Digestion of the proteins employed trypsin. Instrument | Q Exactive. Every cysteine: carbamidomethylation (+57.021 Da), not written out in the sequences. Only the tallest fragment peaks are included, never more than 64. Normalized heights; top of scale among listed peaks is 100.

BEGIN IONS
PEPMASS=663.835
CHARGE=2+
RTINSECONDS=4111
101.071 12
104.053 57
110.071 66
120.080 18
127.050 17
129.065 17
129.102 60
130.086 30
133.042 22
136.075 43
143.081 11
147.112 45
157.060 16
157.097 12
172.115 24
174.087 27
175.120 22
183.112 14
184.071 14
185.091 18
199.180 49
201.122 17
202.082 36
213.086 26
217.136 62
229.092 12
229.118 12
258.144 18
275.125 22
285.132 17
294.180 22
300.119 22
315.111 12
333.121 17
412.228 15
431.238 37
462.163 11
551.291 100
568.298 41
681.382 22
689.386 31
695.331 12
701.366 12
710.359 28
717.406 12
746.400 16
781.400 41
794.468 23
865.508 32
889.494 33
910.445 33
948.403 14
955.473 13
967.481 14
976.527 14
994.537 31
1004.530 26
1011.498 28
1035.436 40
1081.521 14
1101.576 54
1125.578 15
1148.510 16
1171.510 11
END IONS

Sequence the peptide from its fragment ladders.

The precursor ion (m/z 663.835, charge 2+) has a neutral mass of 1325.655 Da.

The y ions, taken from the C-terminus, build up from water plus a proton (19.018):
y1 147.112: +128.094 = K
y2 294.180: +147.068 = F
y3 431.238: +137.058 = H
y4 568.298: +137.060 = H
y5 681.382: +113.084 = L/I
y6 794.468: +113.086 = L/I
y7 865.508: +71.040 = A
y8 994.537: +129.029 = E
y9 1125.578: +131.041 = M
From the final y ion to the whole peptide (MH+): 201.08 = possibly N + S (order not shown)

Starting from a proton (1.007), the b series reads from the N-terminus:
b2 202.082: +201.075 = possibly N + S (order not shown)
b3 333.121: +131.039 = M
b4 462.163: +129.042 = E

Combined: [201.075 Da]MEALLHHFK. These steps give only the mass of each gap. I and L are not distinguished.

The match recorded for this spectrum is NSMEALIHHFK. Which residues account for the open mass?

NS accounts for the 201.075 gap (calc. 201.075).
Whole peptide: calculated 1325.655 Da, measured 1325.655.

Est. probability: 99%
Fragment assignments:
104.053	Imm-M
110.071	Imm-H
120.080	Imm-F
129.102	y1-H2O
130.086	y1-NH3
147.112	y1
174.087	a2
184.071	b2-H2O
202.082	b2
294.180	y2
315.111	b3-H2O
333.121	b3
431.238	y3
462.163	b4
568.298	y4
681.382	y5
794.468	y6
865.508	y7
976.527	y8-H2O
994.537	y8
1125.578	y9